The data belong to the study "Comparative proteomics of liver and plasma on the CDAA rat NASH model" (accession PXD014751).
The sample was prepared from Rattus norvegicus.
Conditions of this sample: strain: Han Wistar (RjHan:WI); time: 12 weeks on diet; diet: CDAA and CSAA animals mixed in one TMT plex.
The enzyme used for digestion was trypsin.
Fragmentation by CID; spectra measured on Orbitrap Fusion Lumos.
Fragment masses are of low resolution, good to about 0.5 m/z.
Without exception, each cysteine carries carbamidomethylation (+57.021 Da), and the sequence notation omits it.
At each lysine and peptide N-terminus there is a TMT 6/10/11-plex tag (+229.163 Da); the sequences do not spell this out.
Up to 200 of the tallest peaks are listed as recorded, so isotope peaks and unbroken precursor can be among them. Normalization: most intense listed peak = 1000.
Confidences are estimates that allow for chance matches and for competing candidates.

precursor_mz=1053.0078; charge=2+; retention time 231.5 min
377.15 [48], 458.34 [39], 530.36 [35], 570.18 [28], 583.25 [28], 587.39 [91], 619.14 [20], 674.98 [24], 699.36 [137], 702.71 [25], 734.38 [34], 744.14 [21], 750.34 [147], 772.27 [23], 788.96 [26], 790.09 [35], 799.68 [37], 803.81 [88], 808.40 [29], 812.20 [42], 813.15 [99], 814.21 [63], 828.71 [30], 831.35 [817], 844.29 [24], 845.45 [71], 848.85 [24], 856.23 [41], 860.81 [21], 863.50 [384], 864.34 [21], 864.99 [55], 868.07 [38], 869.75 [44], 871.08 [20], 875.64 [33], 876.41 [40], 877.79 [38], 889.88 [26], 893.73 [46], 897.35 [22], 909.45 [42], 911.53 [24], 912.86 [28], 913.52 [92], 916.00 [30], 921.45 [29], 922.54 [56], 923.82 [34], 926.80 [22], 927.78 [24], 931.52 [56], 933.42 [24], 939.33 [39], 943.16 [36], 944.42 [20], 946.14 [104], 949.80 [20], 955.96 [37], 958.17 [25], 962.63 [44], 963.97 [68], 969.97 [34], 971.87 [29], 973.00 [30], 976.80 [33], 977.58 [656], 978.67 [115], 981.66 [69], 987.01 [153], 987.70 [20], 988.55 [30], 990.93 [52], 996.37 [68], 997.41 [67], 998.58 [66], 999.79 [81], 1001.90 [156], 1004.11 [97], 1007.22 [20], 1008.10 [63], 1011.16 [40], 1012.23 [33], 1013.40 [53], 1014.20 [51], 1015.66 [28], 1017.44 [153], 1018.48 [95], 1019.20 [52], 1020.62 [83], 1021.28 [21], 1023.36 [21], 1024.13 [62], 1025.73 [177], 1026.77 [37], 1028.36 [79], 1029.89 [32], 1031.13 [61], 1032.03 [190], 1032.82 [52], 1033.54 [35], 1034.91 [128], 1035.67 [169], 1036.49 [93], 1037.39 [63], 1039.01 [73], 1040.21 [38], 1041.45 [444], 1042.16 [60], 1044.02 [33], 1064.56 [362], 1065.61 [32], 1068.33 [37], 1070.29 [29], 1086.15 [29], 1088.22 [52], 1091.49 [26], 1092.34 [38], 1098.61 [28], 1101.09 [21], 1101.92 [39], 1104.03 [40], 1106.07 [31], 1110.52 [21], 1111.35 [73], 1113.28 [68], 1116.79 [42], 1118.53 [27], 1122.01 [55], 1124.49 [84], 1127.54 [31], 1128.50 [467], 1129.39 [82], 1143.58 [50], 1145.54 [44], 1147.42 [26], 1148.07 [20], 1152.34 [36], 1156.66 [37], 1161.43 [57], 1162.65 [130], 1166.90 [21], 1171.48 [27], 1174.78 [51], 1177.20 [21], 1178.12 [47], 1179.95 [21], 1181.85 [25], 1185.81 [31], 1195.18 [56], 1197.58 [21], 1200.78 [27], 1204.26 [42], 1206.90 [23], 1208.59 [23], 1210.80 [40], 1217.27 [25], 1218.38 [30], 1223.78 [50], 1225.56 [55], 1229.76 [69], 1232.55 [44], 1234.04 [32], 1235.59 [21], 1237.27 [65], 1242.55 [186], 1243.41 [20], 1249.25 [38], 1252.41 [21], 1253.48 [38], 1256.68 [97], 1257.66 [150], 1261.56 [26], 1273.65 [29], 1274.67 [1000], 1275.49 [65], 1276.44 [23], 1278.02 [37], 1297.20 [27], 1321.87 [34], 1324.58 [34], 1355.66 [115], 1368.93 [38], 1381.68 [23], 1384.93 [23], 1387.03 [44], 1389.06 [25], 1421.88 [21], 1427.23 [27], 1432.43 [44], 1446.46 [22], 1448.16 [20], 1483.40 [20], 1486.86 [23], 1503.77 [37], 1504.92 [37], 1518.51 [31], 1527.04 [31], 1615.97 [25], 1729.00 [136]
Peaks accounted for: 377.15 y3, 619.14 y5, 734.38 y6, 831.35 y7, 944.42 y8, 1041.45 y9, 1128.50 y10, 1242.55 y11, 1355.66 y12, 458.34 b2, 587.39 b3, 750.34 b4, 863.50 b5, 977.58 b6, 1064.56 b7, 1274.67 b9, 1486.86 b11, 1729.00 b13, 1110.52 y10-H2O, 1225.56 y11-NH3, 845.45 b5-H2O, 1143.58 b8-H2O, 1256.68 b9-H2O, 1257.66 b9-NH3, 864.34 b5+i, 978.67 b6+i, 1065.61 b7+i, 1129.39 y10+i, 1243.41 y11+i, 1275.49 b9+i
Candidate peptides:
* LDEYLNSPLPDEIDEN, 99%
Modified residues: only the fixed ones | Elemental formula: C89[13C]4H142N19[15N]O35 | Monoisotopic mass: 2104.0051 Da | Share of listed intensity explained: 42% | Bond coverage: 11 of 15 | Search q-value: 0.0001 | Protein: Chloride intracellular channel protein (Clic4, G3V8C4) | Protein's organism: Rattus norvegicus | Measured neutral mass: 2104.001 Da